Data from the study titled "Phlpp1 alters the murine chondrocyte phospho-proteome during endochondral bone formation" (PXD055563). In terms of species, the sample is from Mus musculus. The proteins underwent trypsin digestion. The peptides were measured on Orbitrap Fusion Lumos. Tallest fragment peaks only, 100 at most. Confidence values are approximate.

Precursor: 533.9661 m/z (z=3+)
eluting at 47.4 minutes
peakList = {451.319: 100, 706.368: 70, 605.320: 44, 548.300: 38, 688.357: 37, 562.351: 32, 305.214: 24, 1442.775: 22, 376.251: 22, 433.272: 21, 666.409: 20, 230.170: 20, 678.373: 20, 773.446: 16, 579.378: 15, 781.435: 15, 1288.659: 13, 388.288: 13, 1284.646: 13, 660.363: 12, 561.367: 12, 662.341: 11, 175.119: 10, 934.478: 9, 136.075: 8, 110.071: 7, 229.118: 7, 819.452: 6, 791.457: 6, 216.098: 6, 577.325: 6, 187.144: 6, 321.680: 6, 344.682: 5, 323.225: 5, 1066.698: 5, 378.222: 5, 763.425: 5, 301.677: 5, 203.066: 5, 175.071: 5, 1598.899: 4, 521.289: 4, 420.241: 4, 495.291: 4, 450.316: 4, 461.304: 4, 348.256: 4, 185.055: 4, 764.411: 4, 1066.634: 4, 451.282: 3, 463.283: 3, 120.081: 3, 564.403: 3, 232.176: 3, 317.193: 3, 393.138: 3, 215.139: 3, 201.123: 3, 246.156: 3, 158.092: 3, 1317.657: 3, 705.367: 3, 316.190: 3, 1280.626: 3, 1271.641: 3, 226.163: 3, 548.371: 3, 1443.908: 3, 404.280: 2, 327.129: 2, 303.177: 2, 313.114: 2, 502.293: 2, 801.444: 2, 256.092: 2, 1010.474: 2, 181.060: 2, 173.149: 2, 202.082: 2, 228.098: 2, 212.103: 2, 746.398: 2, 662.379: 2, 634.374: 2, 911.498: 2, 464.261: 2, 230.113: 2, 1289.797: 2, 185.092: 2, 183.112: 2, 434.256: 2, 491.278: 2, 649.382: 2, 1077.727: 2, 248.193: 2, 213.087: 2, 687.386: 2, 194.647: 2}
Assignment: [+304.2071]-AGN[+0.9840]GTLDSQK[+304.2071]
How sure: confident, 98%
Mods: a TMTpro tag on the N-terminus, deamidation on N3 and a TMTpro tag on K10
Theoretical neutral mass: 1598.8761 Da
Mass error: +0.2 ppm
Matched intensity: 64%
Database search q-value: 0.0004
Measured neutral mass: 1598.876 Da
Order not shown by the fragments: none
Identified fragments: y1 451.32; y1++ 226.16; y2 579.38; y3 666.41; y4 781.44; b1 376.25; b2 433.27; b3 548.30; b4 605.32; b5 706.37; b6 819.45; b7 934.48; y2-H2O 561.37; y2-NH3 562.35; y3-NH3 649.38; y4-H2O 763.43; y4-NH3 764.41; b5-H2O 688.36; b6-H2O 801.44; a1 348.26; a4 577.33; a5 678.37; a6 791.46; internal DS-CO 175.07; internal DS-H2O 185.06; internal TL-CO 187.14; internal LD-CO 201.12; internal DS 203.07; internal TL 215.14; internal SQ 216.10; internal LD 229.12; whole tag 305.21